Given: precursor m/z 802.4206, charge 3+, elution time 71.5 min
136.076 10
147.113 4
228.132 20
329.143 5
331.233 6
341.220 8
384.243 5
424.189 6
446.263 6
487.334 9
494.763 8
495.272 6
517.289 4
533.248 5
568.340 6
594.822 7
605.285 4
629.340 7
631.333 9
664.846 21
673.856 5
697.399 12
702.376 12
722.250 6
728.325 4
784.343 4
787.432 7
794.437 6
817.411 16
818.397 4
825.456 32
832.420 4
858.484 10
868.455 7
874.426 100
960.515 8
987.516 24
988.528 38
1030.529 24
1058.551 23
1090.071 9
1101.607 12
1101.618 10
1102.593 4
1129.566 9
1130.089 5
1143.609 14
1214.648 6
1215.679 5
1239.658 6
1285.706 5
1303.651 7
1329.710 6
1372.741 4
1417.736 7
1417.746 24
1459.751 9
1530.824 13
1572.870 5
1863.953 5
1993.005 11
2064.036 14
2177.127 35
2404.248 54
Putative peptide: RVQLAEQYLSSAALGDANADAIK selected as M+1 (fairly high)
Share of listed intensity explained: 64%; Bonds covered: 16 of 22; Precursor neutral mass: 2404.240 Da (M+1 peak); Residues the ladder does not order: R1-E6, A21-I22
Fragment assignments: 147.113 is y1 | 331.233 is y3 | 446.263 is y4 | 517.289 is y5 | 631.333 is y6 | 702.376 is y7 | 817.411 is y8 | 874.426 is y9 | 987.516 is y10 | 1058.551 is y11 | 1129.566 is y12 | 1303.651 is y14 | 697.399 is b6 | 825.456 is b7 | 988.528 is b8 | 494.763 is b8²⁺ | 1101.607 is b9 | 594.822 is b10²⁺ | 673.856 is b12²⁺ | 1417.746 is b13 | 1530.824 is b14 | 794.437 is b15²⁺ | 629.340 is b11-H2O²⁺ | 664.846 is b12-H2O²⁺ | 2404.248 is precursor | 228.132 is int(VQ) | 329.143 is int(AEQ) | 341.220 is int(VQL) | 136.076 is imm. Y

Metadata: Conditions of this sample: organism: Physcomitrella patens. enzyme=trypsin. Source instrument: TripleTOF 5600.